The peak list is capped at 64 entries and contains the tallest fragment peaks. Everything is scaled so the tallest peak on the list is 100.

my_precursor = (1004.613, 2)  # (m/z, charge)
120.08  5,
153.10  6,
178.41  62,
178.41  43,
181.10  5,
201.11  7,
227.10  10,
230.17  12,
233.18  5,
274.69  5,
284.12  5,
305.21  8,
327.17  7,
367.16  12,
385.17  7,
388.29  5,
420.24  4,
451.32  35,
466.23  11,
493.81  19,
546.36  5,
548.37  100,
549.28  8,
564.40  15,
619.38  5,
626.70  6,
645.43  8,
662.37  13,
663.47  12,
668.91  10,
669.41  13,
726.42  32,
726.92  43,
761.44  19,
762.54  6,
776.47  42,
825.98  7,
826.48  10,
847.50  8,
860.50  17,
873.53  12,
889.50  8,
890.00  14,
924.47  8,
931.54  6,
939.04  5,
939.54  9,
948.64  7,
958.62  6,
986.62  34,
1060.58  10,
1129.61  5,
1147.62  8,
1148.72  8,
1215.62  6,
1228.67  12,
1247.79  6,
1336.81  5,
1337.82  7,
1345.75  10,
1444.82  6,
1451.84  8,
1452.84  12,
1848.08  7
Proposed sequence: [+304.2071]-DEIVVAESVVVIK[+304.2071] - about even or [+304.2071]-DELVVAESVVVIK[+304.2071] - about even
These differ only by I and L, which have the same mass.
Observed mass: 2007.211 Da
Peak labels, assuming the first:
451.32,y1+
564.40,y2+
663.47,y3+
762.54,y4+
948.64,y6+
1148.72,y8+
1247.79,y9+
420.24,b1+
549.28,b2+
662.37,b3+
761.44,b4+
860.50,b5+
931.54,b6+
1060.58,b7+
1147.62,b8+
1345.75,b10+
1444.82,b11+
1129.61,b8-H2O+
1228.67,b9-H2O+
305.21,cleaved tag

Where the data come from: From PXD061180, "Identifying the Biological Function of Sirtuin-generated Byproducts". The sample was prepared from Homo sapiens. Protein digestion was performed with trypsin. Precursors were fragmented using HCD; instrument: Orbitrap Fusion Lumos.